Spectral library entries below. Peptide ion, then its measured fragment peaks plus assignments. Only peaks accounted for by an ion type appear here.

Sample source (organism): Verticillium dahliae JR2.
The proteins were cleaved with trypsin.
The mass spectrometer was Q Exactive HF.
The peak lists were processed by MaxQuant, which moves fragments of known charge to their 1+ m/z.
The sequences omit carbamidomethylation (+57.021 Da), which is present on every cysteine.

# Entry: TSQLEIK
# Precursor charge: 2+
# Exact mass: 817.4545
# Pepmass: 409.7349
#m/z	intensidade	atribuição
74.061	100	a1
84.045	21	imm(E-H2O)
84.081	16	imm(K-NH3)
86.097	61	imm(L/I)
101.071	18	imm(Q)
129.102	47	y1-H2O
130.087	14	y1-NH3
147.113	63	y1
161.092	61	a2
189.088	15	b2
216.098	38	SQ internal
243.135	16	LE internal
260.197	41	y2
389.236	11	y3
458.222	13	SQLE internal
502.321	19	y4
612.363	10	y5-H2O
613.358	17	y5-NH3
630.380	12	y5
END
Conf.: 0.98

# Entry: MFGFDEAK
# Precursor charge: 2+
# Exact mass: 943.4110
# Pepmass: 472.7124
#m/z	intensidade	atribuição
84.082	10	imm(K-NH3)
104.053	57	imm(M)
120.081	41	imm(F)
129.103	18	y1-H2O
130.087	4	y1-NH3
147.113	15	y1
177.103	8	FG-CO internal
200.140	6	y2-H2O
201.125	4	y2-NH3
205.097	8	FG internal
218.150	31	y2
245.077	13	DE internal
251.122	100	a2
263.102	4	FD internal
279.116	7	b2
316.115	7	DEA internal
320.125	13	GFD internal
329.184	11	y3-H2O
336.138	2	b3
347.193	11	y3
392.144	2	FDE internal
449.168	8	GFDE internal
462.220	15	y4
467.193	5	FGFD internal
609.289	9	y5
666.311	65	y6
813.379	32	y7
END
Conf.: 0.99

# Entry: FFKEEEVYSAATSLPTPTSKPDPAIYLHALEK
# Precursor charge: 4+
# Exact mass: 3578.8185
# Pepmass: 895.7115
#m/z	intensidade	atribuição
251.103	8	YS internal
258.146	2	y2-H2O
267.149	2	a2
286.139	2	PTS internal
295.142	2	b2
414.235	17	PTSK internal
460.276	6	y4
571.265	6	b9-H2O 2+
593.996	2	y16 3+
597.334	8	y5
612.334	11	PTPTSK internal
626.315	5	PTSKPD internal
810.365	6	b6
873.486	8	y7
891.468	7	parent-NH3 4+
909.433	18	b7
941.007	3	y17 2+
980.536	9	y18-H2O 2+
1046.076	5	y19 2+
1072.505	9	b8
1140.102	5	y21 2+
1141.528	2	b9-H2O
1154.658	38	y10
1159.518	2	b9
1212.548	10	b10-H2O
1230.564	6	b10
1301.589	7	b11
1366.738	65	y12
1471.649	3	b13-H2O
1779.970	49	y16
1961.044	7	y18-NH3
1978.072	100	y18
END
Conf.: 0.99

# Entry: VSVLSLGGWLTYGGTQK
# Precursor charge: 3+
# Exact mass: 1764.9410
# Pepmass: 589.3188
#m/z	intensidade	atribuição
129.102	13	y1-H2O
136.076	33	imm(Y)
147.113	9	y1
159.092	81	imm(W)
159.113	13	a2
173.129	12	LS-CO internal
185.165	11	VL-CO internal
187.107	16	b2
201.123	11	LS internal
213.161	8	VL internal
237.124	15	y5-NH3 2+
257.160	8	y2-H2O
258.145	14	y2-NH3
268.164	39	b3-H2O
275.171	13	y2
286.176	7	b3
301.128	9	GGW internal
468.278	23	b5-H2O
490.262	93	y5
635.309	7	y6-H2O
653.325	83	y6
754.373	100	y7
867.451	30	y8
END
Conf.: 0.99

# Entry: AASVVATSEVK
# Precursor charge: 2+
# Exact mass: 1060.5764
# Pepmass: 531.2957
#m/z	intensidade	atribuição
84.082	12	imm(K-NH3)
102.055	3	imm(E)
115.087	29	a2
129.103	23	y1-H2O
130.086	6	y1-NH3
131.082	11	AS-CO internal
143.082	33	b2
147.113	16	y1
159.077	10	AS internal
159.113	36	SV-CO internal
171.112	4	VA internal
187.108	15	SV internal
212.103	35	b3-H2O
217.081	7	SE internal
230.114	24	b3
240.134	4	ASV-H2O internal
246.181	19	y2
258.144	3	ASV internal
286.175	3	SVV internal
301.186	8	a4
311.171	32	b4-H2O
329.181	9	b4
357.214	8	y3-H2O
375.224	6	y3
462.257	16	y4
563.305	28	y5
634.342	71	y6
733.411	100	y7
832.484	13	y8
919.506	22	y9
END
Conf.: 0.99